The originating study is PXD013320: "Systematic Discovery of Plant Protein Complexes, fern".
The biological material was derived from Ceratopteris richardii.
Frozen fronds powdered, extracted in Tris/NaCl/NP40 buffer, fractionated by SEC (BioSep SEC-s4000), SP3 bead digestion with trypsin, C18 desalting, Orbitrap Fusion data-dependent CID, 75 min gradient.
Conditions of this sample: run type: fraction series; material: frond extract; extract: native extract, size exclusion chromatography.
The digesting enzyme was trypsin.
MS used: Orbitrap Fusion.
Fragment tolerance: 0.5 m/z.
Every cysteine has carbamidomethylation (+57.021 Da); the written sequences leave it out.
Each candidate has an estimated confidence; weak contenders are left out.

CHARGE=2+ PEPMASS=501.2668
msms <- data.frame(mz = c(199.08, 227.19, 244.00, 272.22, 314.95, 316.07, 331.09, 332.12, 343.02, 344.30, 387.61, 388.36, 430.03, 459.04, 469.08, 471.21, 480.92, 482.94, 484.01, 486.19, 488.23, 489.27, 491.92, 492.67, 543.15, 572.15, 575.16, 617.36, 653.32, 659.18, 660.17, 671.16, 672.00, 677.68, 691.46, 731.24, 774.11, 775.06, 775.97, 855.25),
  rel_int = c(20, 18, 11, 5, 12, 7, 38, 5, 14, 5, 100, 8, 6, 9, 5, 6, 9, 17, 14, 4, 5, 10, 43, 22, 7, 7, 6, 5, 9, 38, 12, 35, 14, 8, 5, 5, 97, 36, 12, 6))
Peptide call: AGDVSLQPSK
Reliability: 0.99
PTMs: none; Precursor error: +0.1 ppm; Share of listed intensity explained: 36%; Source protein: Chlorophyllase (KP509_04G001500, A0A8T2UPR3); Taxon: Ceratopteris richardii
Matched peaks: y3 (331.09); y4 (459.04); y5 (572.15); y6 (659.18); b3 (244.00); b4 (343.02); b5 (430.03); b6 (543.15); b7 (671.16); b9 (855.25); a4 (314.95); precursor-H2O^2+ (491.92); y6 iso1 (660.17); b7 iso1 (672.00)